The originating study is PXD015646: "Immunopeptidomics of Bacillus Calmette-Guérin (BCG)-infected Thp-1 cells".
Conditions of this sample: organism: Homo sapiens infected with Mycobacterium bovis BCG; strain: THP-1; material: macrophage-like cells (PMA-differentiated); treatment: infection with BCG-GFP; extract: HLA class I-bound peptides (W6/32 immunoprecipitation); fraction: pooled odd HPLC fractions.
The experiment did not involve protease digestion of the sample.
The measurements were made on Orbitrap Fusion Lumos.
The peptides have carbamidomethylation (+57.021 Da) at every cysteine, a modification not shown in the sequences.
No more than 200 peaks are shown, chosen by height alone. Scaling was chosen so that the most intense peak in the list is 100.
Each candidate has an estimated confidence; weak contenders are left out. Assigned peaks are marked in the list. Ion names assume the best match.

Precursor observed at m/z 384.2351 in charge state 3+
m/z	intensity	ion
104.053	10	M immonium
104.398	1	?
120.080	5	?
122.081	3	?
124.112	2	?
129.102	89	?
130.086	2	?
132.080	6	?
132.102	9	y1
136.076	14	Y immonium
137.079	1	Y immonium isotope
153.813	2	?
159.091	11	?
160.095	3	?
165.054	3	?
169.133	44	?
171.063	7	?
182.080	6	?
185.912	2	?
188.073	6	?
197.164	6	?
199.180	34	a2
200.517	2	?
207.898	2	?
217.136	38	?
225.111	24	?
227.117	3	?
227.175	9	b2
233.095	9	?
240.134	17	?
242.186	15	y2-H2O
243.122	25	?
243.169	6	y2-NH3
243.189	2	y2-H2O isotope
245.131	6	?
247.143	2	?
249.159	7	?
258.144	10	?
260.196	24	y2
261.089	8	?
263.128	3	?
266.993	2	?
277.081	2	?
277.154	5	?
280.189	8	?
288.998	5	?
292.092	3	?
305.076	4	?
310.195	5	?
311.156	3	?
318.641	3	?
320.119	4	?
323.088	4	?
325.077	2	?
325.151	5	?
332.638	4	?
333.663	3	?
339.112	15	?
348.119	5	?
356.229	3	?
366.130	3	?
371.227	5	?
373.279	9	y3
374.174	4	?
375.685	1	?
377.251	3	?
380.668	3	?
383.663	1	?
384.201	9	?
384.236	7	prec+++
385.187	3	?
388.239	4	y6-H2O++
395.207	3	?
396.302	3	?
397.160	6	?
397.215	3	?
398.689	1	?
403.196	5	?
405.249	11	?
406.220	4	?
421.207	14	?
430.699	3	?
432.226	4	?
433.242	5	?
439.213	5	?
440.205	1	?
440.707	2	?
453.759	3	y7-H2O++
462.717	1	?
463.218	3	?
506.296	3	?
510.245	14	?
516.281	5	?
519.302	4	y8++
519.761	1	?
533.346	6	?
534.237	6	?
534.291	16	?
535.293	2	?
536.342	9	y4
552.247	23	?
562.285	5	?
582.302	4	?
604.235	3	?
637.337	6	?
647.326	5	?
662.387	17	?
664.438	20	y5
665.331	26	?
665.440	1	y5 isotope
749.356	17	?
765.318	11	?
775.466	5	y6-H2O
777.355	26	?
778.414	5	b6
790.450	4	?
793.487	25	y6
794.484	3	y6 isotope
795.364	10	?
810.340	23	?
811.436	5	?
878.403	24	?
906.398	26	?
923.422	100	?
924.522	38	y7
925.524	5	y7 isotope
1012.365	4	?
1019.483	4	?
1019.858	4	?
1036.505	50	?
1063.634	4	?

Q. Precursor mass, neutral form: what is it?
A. First m/z − 1.00728, then × 3: 1149.683 Da.

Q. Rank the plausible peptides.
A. ILMEKYLKL (0.99)

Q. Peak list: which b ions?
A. b2 and b6.